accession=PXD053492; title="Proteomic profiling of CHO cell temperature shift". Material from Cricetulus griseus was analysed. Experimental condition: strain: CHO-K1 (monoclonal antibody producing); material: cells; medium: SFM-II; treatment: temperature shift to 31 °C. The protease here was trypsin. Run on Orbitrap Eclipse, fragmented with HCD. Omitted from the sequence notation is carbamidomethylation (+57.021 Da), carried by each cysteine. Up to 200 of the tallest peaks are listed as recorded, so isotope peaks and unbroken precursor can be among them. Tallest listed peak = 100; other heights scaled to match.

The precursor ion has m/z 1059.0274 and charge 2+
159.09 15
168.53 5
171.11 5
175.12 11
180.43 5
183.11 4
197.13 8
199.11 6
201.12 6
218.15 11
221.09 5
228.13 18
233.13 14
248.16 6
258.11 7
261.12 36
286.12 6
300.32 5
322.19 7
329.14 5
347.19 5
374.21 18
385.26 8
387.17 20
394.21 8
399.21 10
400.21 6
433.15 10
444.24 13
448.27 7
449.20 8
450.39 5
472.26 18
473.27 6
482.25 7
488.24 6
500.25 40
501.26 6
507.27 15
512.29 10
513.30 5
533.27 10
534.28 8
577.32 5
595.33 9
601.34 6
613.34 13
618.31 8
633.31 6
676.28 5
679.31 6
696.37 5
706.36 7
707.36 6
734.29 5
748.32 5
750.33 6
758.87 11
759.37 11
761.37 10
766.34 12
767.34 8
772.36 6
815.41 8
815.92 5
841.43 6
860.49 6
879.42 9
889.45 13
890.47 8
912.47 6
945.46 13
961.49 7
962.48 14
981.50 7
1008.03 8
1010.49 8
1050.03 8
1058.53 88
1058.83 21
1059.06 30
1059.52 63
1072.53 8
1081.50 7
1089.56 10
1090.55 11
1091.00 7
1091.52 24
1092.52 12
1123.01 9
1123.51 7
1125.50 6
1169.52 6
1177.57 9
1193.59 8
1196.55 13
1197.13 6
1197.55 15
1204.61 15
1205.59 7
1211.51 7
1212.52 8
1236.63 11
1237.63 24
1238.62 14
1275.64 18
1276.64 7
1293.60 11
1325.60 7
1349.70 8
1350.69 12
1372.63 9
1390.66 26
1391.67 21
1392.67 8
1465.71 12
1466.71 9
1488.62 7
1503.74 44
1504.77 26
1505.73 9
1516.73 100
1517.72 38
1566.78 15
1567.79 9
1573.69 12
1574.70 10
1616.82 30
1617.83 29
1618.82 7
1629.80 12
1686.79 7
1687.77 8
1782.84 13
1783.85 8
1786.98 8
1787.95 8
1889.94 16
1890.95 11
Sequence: VQPYIPELMECMLQPLR
Assignment confidence: probable, 90%
Mods: only the fixed ones; Molecular formula: C94H153N23O26S3; Calculated monoisotopic mass: 2116.0519 Da; Error: -5.5 ppm; Intensity explained: 16%; Backbone bonds with an ion: 6 of 16; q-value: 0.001; Order not shown by the fragments: V1-Q2, P3-Y4, P6-L8, M9-Q14, P15-L16
Marked peaks:
y1+	175.12
b2+	228.13
y3+	385.26
b4+	488.24
b5+	601.34
y12++	758.87
y12++ isotope	759.37
y13++	815.41
y15++	945.46
parent-H2O++	1050.03
y9+	1177.57
y12+	1516.73
y12+ isotope	1517.72
y13+	1629.80
y15+	1889.94
y15+ isotope	1890.95
Probable second peptide in the scan: TPMGIILDALEQQEESITK [z=2] - b2+ 199.11, y2+ 248.16, b4+ 387.17, y4+ 448.27, b5+ 500.25, y5+ 577.32, b6+ 613.34, y6+ 706.36, y8+ 962.48, y9+ 1091.52, y10+ 1204.61, y11+ 1275.64, y12+ 1390.66, y13+ 1503.74